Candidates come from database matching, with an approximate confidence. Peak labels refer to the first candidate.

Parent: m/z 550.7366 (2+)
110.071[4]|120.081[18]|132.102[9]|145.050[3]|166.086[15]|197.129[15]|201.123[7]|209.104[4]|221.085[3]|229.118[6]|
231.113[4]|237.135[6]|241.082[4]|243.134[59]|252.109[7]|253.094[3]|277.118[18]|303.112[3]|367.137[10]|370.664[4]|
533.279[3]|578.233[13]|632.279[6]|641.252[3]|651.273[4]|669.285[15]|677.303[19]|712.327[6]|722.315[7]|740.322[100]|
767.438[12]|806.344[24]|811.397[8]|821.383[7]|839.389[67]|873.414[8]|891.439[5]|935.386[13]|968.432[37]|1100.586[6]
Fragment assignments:
mz,ion
166.086,y1
252.109,b2
367.137,b3
578.233,b5
677.303,b6
806.344,b7
935.386,b8
277.118,y2-H2O
110.071,imm H
120.081,imm F
Peptide call: NHDPNVEEF
Match confidence: near certain, 99%
PTMs: none
Elemental formula: C47H65N13O18
Monoisotopic mass: 1099.4571 Da
Precursor error: +1.4 ppm
Share of listed intensity explained: 25%
Backbone bonds with an ion: 6 of 8
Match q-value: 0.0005
Protein match: Zinc finger E-box-binding homeobox 1 (ZEB1, P37275)
Residues: 121-129

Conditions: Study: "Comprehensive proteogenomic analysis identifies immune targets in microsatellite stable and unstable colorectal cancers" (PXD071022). The analysed material came from Homo sapiens. The sample: material: primary tumor tissue (colon); clinical group: colorectal adenocarcinoma; extract: HLA class I peptides (W6/32 immunoprecipitation). The workflow contained no protease digestion step. Acquisition was done on Orbitrap Ascend.